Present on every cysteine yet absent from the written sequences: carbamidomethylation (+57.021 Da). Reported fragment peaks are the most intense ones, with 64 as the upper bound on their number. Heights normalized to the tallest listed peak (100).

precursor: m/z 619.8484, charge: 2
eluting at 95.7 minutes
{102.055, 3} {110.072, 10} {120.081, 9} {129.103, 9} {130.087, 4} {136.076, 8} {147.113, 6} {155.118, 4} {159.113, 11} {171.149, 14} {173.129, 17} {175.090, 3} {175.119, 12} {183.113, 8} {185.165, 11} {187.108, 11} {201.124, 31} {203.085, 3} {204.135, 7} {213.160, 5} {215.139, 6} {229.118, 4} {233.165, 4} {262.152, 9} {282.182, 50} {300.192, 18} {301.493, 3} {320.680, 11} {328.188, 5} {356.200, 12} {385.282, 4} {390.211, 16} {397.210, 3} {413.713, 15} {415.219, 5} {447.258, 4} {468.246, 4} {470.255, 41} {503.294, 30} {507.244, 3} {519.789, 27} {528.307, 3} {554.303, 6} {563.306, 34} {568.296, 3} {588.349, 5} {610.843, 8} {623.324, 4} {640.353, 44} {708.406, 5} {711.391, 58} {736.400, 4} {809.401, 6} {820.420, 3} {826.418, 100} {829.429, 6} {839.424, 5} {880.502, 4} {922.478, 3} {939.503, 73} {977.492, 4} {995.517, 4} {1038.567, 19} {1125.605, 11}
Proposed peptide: LSVLDAHLQSR
Est. probability: 99%
Mods: none; Formula: C53H91N17O17; Precursor mass error: +3.5 ppm; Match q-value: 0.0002; Observed mass: 1237.682 Da
Fragment ions: 826.418 = y7, 939.503 = y8, 711.391 = y6, 282.182 = b3-18, 640.353 = y5, 470.255 = y8(2+), 563.306 = y10(2+), 201.124 = b2, 503.294 = y4, 519.789 = y9(2+), 1038.567 = y9, 300.192 = b3, 173.129 = a2, 390.211 = y3, 413.713 = y7(2+), 175.119 = y1, 356.200 = y6(2+), 1125.605 = y10, 185.165 = int. VL-28, 159.113 = int. SV-28, 320.680 = y5(2+), 187.108 = int. SV, 110.072 = H immonium, 262.152 = y2, 183.113 = b2-18, 610.843 = prec-18(2+), 554.303 = y10-18(2+), 708.406 = a7, 328.188 = int. VLD, 213.160 = int. VL, 415.219 = int. SVLD, 736.400 = b7, 229.118 = int. LD, 623.324 = y5-17, 528.307 = b5, 922.478 = y8-17

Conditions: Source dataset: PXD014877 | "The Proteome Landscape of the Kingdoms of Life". Recorded for this sample: organism: Gallus gallus; fraction: high-pH fraction 7. Proteins were subjected to digestion with trypsin. Fragmentation by HCD; spectra measured on Q Exactive.